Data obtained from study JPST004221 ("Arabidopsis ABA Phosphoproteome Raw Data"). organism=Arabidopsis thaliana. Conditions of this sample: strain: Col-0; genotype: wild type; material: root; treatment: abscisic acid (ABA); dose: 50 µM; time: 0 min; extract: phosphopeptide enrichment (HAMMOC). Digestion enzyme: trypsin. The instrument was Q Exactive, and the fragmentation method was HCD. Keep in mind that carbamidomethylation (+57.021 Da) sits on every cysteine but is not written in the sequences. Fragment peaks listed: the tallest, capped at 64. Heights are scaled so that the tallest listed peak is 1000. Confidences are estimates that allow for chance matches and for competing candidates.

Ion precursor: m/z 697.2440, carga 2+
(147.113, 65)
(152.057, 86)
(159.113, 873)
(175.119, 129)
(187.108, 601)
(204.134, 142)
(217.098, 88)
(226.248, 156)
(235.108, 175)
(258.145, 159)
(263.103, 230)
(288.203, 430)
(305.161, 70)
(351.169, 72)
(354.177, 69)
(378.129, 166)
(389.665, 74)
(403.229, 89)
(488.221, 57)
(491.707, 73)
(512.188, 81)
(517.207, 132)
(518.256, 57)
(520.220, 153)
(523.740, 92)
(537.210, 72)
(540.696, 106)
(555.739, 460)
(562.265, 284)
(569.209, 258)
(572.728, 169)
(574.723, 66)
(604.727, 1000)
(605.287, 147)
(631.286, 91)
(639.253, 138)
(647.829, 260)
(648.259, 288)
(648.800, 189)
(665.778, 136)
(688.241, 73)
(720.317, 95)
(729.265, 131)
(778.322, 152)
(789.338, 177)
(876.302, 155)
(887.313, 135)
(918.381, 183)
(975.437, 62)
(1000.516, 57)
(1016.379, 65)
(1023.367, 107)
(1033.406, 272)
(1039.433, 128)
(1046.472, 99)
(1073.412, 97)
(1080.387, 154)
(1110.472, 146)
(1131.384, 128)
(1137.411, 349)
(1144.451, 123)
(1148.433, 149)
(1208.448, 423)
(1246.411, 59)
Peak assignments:
175.119 y1
288.203 y2
403.229 y3
518.256 y4
605.287 y5
720.317 y6
887.313 y7
1131.384 y9
1246.411 y10
263.103 b2
378.129 b3
789.338 y7-H3PO4
918.381 y8-H3PO4
1033.406 y9-H3PO4
517.207 y9-H3PO4++
1148.433 y10-H3PO4
574.723 y10-H3PO4++
235.108 a2
648.259 precursor-H3PO4++
688.241 precursor-H2O++
Top hit: FDDES(ph)DSDDIR
How sure: 99%
Modifications: phosphorylation on S5
Monoisotopic mass: 1392.4718 Da
Error: +1.1 ppm
Residues the ladder does not order: none